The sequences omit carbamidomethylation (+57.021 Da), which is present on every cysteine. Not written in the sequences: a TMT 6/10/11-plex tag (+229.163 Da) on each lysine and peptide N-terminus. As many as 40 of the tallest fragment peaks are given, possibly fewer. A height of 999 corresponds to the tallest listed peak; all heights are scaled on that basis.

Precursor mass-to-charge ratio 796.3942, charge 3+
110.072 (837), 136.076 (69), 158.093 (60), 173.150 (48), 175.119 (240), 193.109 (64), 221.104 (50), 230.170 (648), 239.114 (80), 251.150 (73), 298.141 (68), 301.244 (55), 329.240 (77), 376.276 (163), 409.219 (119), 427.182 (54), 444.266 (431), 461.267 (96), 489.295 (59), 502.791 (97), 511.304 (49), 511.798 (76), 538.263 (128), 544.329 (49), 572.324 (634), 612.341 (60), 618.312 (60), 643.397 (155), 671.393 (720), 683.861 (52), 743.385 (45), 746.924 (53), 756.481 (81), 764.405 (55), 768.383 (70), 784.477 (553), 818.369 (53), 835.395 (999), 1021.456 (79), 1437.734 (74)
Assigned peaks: {"835.395": "y7", "110.072": "H immonium", "671.393": "b4", "230.170": "tag ion", "572.324": "b3", "784.477": "b5", "444.266": "b2", "175.119": "y1", "643.397": "a4", "538.263": "y4", "409.219": "y3", "502.791": "b7-H2O 2+", "461.267": "b6 2+", "756.481": "a5", "239.114": "int. HT", "1021.456": "y9", "329.240": "b1", "511.798": "b7 2+", "251.150": "int. LH", "768.383": "b12-NH3 2+", "136.076": "Y immonium", "298.141": "int. PAE", "158.093": "y1-NH3", "301.244": "a1", "427.182": "int. PAEE", "818.369": "y7-NH3", "683.861": "b10 2+", "221.104": "int. HT-H2O", "544.329": "a3"}
Call: VDQVLHTQTDADPAEEYAR
Est. probability: 99%
Formula: C99[13C]4H160N27[15N]O37
Calculated mass: 2386.1604 Da
Mass error: +0.2 ppm
Explained intensity: 90%
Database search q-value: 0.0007
Protein match: Thimet oligopeptidase (Thop1, Q8C1A5)
Species: Mus musculus

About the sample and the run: Taxon: Mus musculus. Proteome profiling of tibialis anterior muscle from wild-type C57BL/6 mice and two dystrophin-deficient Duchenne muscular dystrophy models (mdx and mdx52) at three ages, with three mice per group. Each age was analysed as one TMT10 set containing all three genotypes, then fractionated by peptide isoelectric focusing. The sample: strain: C57BL/6 background; material: tibialis anterior muscle; health: mixed: healthy and Duchenne muscular dystrophy models; time: 16 weeks of age; multiplexed genotypes: wild type, mdx, mdx52 (3 mice each); fraction: IEF fraction 21. enzyme=trypsin. Which instrument and fragmentation? Q Exactive and HCD.